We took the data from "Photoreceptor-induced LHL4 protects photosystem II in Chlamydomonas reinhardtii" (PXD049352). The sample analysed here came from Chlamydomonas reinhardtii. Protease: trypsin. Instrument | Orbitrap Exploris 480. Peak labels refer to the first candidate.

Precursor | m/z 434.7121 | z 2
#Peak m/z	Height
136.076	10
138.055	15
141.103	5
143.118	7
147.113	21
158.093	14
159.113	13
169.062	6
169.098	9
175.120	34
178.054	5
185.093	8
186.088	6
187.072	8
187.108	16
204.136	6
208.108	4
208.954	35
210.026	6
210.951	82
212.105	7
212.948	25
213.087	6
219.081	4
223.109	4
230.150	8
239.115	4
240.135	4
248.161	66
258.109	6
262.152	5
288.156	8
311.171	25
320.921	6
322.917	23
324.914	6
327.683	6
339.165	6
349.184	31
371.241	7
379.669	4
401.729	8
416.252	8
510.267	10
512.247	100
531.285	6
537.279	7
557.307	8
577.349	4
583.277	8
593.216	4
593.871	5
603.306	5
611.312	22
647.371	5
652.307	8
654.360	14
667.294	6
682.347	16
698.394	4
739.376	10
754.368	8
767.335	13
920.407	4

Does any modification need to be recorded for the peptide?
No, nothing to report.

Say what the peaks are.
175.120 y1 | 262.152 y2 | 349.184 y3 | 512.247 y4 | 611.312 y5 | 682.347 y6 | 739.376 y7 | 187.072 b2 | 258.109 b3 | 158.093 y1-NH3 | 169.062 b2-H2O | 339.165 b4-H2O | 136.076 imm. Y

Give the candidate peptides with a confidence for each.
* EGAVYSSR | 99%

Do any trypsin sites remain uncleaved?
It has none.

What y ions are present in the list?
y1, y2, y3, y4, y5, y6 and y7.

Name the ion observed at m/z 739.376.
The m/z 739.376 peak is y7, meaning the last 7 residues (GAVYSSR), charge 1+.

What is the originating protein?
Uncharacterized protein (CHLRE_06g267600v5, A8HWI0), residues 235 to 242 (other genes whose proteins hold it: 1).